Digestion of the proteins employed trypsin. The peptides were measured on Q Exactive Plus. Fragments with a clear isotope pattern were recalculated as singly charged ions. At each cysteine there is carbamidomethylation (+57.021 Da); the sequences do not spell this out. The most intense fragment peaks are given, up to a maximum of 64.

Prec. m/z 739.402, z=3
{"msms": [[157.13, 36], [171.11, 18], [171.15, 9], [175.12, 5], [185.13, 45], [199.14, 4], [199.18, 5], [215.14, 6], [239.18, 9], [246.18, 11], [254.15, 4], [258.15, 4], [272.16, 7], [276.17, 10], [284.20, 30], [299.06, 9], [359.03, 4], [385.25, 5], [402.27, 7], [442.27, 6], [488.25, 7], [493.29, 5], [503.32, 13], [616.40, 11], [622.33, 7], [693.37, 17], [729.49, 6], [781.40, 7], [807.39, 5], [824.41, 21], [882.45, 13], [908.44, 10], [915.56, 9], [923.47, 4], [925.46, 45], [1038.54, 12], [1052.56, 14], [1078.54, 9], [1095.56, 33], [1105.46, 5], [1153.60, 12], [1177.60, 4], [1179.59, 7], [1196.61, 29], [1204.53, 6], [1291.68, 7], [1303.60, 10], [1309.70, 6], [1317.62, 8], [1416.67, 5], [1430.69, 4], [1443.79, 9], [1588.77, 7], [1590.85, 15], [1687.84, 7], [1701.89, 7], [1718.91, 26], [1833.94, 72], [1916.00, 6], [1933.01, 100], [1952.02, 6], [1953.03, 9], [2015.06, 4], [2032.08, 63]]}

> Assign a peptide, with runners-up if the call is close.
ALVVDQFRDQEGEIITGVVK
Estimated probability: 0.99
Runners-up: n/a

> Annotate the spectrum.
a2 = 157.13 | int VV-28 = 171.15 | b2 = 185.13 | int VV = 199.14 | int IT = 215.14 | y2 = 246.18 | int ITG-18 = 254.15 | int TGV = 258.15 | int ITG = 272.16 | b3 = 284.20 | y4-17 = 385.25 | y4 = 402.27 | y5 = 503.32 | y6 = 616.40 | y7 = 729.49 | y9 = 915.56 | y13 = 1443.79 | y14 = 1590.85 | y15-17 = 1701.89 | y15 = 1718.91 | y16 = 1833.94 | y17-17 = 1916.00 | y17 = 1933.01 | b18-18 = 1953.03 | y18-17 = 2015.06 | y18 = 2032.08

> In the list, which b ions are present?
b2 and b3.